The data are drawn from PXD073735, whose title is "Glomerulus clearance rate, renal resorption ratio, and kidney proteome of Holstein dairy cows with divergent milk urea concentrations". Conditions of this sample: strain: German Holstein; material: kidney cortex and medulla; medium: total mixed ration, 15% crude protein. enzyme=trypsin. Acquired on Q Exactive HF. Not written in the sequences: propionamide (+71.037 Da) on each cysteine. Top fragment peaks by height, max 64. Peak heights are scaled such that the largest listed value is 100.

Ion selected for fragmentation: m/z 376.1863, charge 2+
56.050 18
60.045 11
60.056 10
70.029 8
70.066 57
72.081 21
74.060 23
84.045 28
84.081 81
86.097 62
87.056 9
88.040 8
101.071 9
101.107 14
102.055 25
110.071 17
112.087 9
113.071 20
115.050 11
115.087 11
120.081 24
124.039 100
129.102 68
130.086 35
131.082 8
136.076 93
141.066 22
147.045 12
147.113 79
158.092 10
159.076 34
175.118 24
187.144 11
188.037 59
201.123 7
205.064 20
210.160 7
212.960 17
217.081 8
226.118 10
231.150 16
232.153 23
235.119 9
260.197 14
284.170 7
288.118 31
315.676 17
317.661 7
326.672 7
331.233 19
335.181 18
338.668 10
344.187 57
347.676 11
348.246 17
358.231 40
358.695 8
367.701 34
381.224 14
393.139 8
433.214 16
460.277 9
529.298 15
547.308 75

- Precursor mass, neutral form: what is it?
  750.358 Da [(m/z − 1.00728) × 2].

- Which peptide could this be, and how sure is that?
  GM(ox)SEALK
Certainty: 99%

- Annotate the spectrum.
  60.045 immonium S, 84.045 immonium E-H2O, 84.081 immonium K-NH3, 86.097 immonium L/I, 101.107 immonium K, 102.055 immonium E, 129.102 y1-H2O+, 130.086 y1-NH3+, 141.066 b2-CH4SO+, 147.113 y1+, 205.064 b2+, 260.197 y2+, 288.118 int. SEA, 315.676 y6-CH4SO++, 331.233 y3+, 338.668 y6-H2O++, 344.187 precursor-CH4SO++, 347.676 y6++, 460.277 y4+, 529.298 y5-H2O+, 547.308 y5+

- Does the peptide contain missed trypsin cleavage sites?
  None present.

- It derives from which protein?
  Mth938 domain-containing protein (AAMDC, Q32PA8), residues 70 to 76.

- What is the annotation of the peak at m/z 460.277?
  m/z 460.277 represents y4+, namely the last 4 residues (EALK), charge 1+.